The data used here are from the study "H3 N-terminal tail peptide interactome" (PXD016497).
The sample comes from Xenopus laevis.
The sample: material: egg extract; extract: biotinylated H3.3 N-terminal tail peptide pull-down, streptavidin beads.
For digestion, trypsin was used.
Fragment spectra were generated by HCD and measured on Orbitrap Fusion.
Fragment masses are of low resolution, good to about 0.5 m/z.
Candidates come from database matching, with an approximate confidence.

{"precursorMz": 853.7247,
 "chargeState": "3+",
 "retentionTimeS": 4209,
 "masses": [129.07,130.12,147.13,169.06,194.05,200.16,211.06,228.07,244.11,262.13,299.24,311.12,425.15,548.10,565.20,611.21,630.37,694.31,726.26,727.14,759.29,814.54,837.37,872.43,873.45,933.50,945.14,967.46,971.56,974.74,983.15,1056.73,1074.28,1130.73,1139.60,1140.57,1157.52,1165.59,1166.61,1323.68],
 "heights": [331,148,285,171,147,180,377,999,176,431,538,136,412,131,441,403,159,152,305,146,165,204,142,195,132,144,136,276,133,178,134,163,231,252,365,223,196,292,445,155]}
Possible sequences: unknown
Measured neutral mass: 2558.152 Da